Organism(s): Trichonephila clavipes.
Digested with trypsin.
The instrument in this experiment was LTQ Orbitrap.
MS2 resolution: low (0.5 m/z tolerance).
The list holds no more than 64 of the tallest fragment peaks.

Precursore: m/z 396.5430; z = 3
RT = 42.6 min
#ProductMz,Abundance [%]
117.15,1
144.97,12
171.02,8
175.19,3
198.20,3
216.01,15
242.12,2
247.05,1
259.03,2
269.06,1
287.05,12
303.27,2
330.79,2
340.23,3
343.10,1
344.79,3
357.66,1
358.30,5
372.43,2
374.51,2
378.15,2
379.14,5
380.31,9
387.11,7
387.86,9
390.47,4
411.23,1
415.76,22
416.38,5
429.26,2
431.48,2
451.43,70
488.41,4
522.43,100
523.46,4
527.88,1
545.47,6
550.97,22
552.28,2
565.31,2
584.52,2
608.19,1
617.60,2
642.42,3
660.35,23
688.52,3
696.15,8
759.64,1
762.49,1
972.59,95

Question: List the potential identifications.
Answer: SGAAAAAAAADGKR (99%)

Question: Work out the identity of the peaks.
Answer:
b2 144.97
y1 175.19
b3-18 198.20
b3 216.01
b4 287.05
y2 303.27
b5-18 340.23
y7^2 344.79
b5 358.30
y8^2 380.31
y9^2 415.76
y10^2 451.43
y12^2 522.43
y13^2 550.97
b9 642.42
y7 688.52
y11 972.59

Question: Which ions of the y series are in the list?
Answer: y1, y2, y7, y8, y9, y10, y11, y12 and y13.